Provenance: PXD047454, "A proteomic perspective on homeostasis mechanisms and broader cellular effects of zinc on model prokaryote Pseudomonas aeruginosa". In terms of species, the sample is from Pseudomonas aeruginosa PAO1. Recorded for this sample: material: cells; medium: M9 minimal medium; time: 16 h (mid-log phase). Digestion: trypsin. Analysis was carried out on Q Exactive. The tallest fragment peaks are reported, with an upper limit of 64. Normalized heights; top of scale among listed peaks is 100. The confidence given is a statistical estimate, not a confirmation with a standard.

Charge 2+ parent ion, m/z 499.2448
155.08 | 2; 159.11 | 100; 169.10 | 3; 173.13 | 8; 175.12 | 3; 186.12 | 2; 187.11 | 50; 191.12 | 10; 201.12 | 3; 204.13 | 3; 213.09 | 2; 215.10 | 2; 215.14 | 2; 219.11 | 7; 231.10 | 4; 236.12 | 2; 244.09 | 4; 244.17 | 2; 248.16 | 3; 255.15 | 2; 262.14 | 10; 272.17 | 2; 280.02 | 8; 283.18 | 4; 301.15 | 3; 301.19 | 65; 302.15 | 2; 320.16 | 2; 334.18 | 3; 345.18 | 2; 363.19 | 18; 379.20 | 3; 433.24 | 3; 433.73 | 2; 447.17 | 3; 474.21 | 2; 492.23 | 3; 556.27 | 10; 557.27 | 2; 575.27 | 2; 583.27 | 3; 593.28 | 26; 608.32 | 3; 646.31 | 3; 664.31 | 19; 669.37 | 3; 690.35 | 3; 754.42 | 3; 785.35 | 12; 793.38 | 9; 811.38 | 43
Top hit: SVFATETDK
Conf.: near certain, 99%
Other contenders: none
Elemental formula: C43H68N10O17
Calculated monoisotopic mass: 996.4764 Da
Cleavages seen: 6 of 8
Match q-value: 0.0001
Protein: NADP-dependent malic enzyme (PA5046, Q9HUD3)
Residues: 236-244
Protein's organism: Pseudomonas aeruginosa
Precursor neutral mass: 996.475 Da
Fragment annotation:
ion	m/z
a2	159.11
b2-H2O	169.10
b2	187.11
int. FA-CO	191.12
int. TE-H2O	213.09
int. FA	219.11
int. TE	231.10
y2	262.14
int. FAT-H2O	302.15
int. FAT	320.16
b3	334.18
y3-H2O	345.18
y3	363.19
int. TETD	447.17
y4-H2O	474.21
y4	492.23
y5-H2O	575.27
y5	593.28
y6-H2O	646.31
y6	664.31
y7-H2O	793.38
y7	811.38